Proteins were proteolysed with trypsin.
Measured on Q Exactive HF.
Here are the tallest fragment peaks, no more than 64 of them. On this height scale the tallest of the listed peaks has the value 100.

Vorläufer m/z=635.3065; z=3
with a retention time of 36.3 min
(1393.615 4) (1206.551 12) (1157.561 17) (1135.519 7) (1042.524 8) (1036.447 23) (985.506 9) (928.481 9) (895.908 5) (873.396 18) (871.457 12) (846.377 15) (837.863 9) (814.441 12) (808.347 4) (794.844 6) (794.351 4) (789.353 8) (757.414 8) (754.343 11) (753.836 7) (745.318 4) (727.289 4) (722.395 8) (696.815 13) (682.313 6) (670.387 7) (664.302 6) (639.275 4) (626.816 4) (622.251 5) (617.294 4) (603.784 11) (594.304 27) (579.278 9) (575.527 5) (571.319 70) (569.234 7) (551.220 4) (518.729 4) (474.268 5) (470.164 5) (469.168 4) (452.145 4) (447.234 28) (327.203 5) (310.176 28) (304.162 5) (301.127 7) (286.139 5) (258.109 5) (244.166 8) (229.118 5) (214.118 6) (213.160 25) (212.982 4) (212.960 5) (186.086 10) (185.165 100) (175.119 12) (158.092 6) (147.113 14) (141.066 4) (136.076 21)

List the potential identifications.
LVNANGEAVYC[Trioxidation]KFHYK
Est. probability: 90%
Other candidates: none close

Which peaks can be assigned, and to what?
147.113 is y1+; 310.176 is y2+; 447.234 is y3+; 594.304 is y4+; 722.395 is y5+; 873.396 is y6+; 1036.447 is y7+; 518.729 is y7++; 1135.519 is y8+; 1206.551 is y9+; 603.784 is y9++; 696.815 is y11++; 753.836 is y12++; 789.353 is y13++; 846.377 is y14++; 895.908 is y15++; 213.160 is b2+; 327.203 is b3+; 745.318 is y12-NH3++; 837.863 is y14-NH3++; 185.165 is a2+; 158.092 is int(NA-CO); 186.086 is int(NA); 214.118 is int(VN); 258.109 is int(GEA); 301.127 is int(HY); 136.076 is immonium Y; 754.343 is y12++ iso1

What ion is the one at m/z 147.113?
The peak at m/z 147.113 is the ion y1+, which here means the last residue (K), charge 1+.

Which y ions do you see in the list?
y1, y2, y3, y4, y5, y6, y7, y8, y9, y11, y12, y13, y14 and y15.

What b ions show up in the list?
b2 and b3.